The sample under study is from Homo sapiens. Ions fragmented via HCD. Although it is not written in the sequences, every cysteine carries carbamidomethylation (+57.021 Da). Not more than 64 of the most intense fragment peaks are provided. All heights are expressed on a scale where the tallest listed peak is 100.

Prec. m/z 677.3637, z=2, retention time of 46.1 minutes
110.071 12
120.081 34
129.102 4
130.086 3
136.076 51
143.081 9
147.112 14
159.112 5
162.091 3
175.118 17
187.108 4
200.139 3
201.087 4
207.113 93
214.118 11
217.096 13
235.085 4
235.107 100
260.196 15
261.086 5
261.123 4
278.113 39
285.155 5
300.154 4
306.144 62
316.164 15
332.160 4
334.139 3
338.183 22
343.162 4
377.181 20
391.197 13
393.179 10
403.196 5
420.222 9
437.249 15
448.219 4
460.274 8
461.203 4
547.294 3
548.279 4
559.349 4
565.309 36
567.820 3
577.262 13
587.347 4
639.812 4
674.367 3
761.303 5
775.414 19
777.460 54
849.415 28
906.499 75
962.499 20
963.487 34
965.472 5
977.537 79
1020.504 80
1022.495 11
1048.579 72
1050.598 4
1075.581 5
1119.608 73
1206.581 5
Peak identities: y1 +R = 175.118; y2 +Y = 338.183; y3 +V = 437.249; y4 +Q = 565.309; y6 +VL = 777.460; y7 +E = 906.499; y8 +A = 977.537; y9 +A = 1048.579; y10 +A = 1119.608; b2 +AY = 235.107; b3 +A = 306.144; b4 +A = 377.181; b5 +A = 448.219; b6 +E = 577.262; y3-NH3 = 420.222; y4-H2O = 547.294; y4-NH3 = 548.279; b2-H2O = 217.096; a2 = 207.113; internal AA = 143.081; internal AE = 201.087; internal AAA = 214.118; internal AEV = 300.154; internal AAAE = 343.162; internal QVY = 391.197; imm(Y) = 136.076
Leading candidate: AYAAAEVLQVYR
Confidence in the match: 99%
Formula: C62H96N16O18
Error: +3.0 ppm
Share of listed intensity explained: 66%
Bonds covered: 9 of 11
Taxon: Homo sapiens
Neutral mass: 1352.713 Da